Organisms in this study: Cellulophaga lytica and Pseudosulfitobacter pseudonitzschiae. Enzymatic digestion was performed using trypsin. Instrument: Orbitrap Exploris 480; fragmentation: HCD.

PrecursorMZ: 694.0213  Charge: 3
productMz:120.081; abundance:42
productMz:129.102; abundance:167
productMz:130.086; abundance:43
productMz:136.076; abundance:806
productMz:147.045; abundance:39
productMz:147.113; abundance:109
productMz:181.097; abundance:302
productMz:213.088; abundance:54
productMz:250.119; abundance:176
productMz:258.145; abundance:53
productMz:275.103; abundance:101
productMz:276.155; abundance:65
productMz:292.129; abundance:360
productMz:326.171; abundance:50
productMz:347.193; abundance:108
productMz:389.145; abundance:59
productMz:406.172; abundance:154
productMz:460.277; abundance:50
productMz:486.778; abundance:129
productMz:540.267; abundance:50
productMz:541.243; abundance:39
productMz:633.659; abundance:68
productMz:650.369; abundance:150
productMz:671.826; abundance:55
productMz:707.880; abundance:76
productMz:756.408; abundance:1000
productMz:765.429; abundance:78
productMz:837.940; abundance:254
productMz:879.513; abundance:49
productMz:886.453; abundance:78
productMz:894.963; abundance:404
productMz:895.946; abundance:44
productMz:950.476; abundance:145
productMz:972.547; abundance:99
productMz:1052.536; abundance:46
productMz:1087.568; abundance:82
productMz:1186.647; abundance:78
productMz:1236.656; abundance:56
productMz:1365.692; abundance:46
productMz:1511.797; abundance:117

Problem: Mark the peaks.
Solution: {"y1 +K": 147.113, "y2 +E": 276.155, "y3 +A": 347.193, "y4 +I": 460.277, "y8": 972.547, "y8(2+)": 486.778, "y9 +D": 1087.568, "y10 +V": 1186.647, "y11(2+) +I": 650.369, "y12(2+) +D": 707.880, "y13 +P": 1511.797, "y13(2+)": 756.408, "y14(2+) +Y": 837.940, "y15(2+) +N": 894.963, "b2 +YQ": 292.129, "b3 +N": 406.172, "y1-H2O": 129.102, "y1-NH3": 130.086, "y2-H2O": 258.145, "y15-NH3(2+)": 886.453, "y16-NH3(2+)": 950.476, "b2-NH3": 275.103, "b3-NH3": 389.145, "int(PD)": 213.088, "int(PDI)": 326.171, "int(PDIVD)": 540.267, "imm(Y)": 136.076}

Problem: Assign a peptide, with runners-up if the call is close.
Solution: YQNYPDIVDLRNEIAEK
Confidence: 99%

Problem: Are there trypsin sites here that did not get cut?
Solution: After R11; 1 in total.

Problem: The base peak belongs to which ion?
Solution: m/z 756.408 is assigned as y13(2+), that is, the last 13 residues (PDIVDLRNEIAEK), charge 2+.